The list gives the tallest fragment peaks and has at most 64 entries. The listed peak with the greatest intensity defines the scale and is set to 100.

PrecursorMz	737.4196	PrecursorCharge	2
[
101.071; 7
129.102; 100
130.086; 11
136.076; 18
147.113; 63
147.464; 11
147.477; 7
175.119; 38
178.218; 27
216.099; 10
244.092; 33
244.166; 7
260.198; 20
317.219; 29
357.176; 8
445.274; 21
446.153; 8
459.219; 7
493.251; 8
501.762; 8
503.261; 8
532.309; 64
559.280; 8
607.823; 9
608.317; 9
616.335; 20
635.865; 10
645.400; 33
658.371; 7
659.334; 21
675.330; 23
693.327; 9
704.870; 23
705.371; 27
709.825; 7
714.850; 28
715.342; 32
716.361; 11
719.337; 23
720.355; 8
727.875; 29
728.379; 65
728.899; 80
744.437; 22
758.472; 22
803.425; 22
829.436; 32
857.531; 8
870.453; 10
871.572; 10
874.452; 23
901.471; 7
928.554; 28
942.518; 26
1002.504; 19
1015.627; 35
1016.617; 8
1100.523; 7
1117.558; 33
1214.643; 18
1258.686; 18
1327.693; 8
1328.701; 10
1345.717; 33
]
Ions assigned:
- 147.11: y1
- 260.20: y2
- 317.22: y3
- 445.27: y4
- 532.31: y5
- 645.40: y6
- 758.47: y7
- 871.57: y8
- 1015.63: y10
- 1258.69: y12
- 1345.72: y13
- 459.22: b4
- 716.36: b7
- 829.44: b8
- 942.52: b9
- 1214.64: b12
- 607.82: b12++
- 1327.69: b13
- 129.10: y1-H2O
- 130.09: y1-NH3
- 1328.70: y13-NH3
- 728.90: precursor-NH3++
- 216.10: int(SQ)
- 244.09: int(NE)
- 101.07: Q immonium
- 608.32: b12++ iso1
- 1016.62: y10 iso1
Assignment: KSNEGSLLISQGLK
Conf.: very high
PTMs: none; Formula: C63H112N18O22; Calculated mass: 1472.8199 Da; Mass error: +3.2 ppm; Backbone bonds with an ion: 11 of 13; Precursor neutral mass: 1472.825 Da; Residues the ladder does not order: N3-E4, G5-S6

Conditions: Experimental condition: run type: standard; material: synthetic tryptic peptide pool. The spectra come from Orbitrap Fusion ETD, and fragmentation was by HCD. Material: synthetic peptides.